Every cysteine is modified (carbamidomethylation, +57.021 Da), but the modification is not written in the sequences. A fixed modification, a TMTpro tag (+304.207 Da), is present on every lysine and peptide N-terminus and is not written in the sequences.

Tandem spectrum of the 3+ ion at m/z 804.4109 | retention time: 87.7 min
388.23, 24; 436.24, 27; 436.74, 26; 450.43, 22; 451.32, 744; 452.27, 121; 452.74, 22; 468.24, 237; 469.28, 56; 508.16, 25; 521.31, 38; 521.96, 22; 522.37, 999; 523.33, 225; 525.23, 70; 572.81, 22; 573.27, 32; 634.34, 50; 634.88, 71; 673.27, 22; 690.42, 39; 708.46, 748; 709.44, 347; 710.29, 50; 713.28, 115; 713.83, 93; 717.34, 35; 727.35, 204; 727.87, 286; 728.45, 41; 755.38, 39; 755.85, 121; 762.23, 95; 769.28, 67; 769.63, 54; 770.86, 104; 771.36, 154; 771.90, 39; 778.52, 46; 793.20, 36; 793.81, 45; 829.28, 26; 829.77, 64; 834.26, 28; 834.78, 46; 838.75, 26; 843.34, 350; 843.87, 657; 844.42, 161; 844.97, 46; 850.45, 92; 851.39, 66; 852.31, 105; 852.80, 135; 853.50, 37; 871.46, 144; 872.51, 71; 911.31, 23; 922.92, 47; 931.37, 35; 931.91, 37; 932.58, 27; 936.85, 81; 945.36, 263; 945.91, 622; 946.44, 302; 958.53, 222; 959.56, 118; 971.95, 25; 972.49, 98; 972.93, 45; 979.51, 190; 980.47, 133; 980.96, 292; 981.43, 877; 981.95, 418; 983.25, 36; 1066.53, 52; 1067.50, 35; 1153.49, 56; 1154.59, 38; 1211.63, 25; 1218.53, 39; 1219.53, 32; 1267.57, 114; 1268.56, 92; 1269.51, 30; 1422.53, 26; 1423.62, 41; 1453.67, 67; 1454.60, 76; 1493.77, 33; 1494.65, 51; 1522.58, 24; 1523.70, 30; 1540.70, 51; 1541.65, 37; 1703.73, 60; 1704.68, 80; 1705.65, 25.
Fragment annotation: y4(2+) 436.24 | y1 451.32 | y1 13C 452.27 | b1 468.24 | b1 13C 469.28 | y2 522.37 | y2 13C 523.33 | b2 525.23 | y6(2+) 572.81 | b10(2+) 634.34 | y9(2+) 673.27 | y3-18 690.42 | y3 708.46 | y3 13C 709.44 | b11(2+) 727.35 | b12(2+) 771.36 | b13-18(2+) 843.87 | b5 850.45 | b13(2+) 852.80 | y4 871.46 | y4 13C 872.51 | b14(2+) 945.91 | y5 958.53 | y5 13C 959.56 | y15(2+) 972.49 | b6 979.51 | b6 13C 980.47 | b15(2+) 981.43 | b7 1066.53 | b7 13C 1067.50 | b8 1153.49 | b8 13C 1154.59 | b10 1267.57 | b10 13C 1268.56 | b11 1453.67 | b11 13C 1454.60 | b12-17 1523.70 | b12 1540.70 | b12 13C 1541.65 | b13 1703.73
Proposed peptide: YGPN[Deamidated]LESSGGWSYWAK (confidence 0.95)
Formula: C100[13C]14H161N21[15N]4O32
Calculated monoisotopic mass: 2410.2091 Da
Mass error: +0.8 ppm
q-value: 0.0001
Measured neutral mass: 2410.211 Da
Order taken from the database: P3-L5

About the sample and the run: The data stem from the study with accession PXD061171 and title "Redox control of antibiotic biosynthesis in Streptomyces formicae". Sample: Streptomyces formicae. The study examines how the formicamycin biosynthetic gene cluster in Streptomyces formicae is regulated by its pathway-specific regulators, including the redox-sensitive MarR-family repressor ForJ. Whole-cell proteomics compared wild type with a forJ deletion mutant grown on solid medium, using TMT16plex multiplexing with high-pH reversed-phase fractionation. The sample: material: whole-cell biomass; medium: SFM agar; time: 5 days growth. Digestion enzyme: trypsin. Fragmentation: CID; instrument: Orbitrap Eclipse. Fragment masses are of low resolution, good to about 0.5 m/z.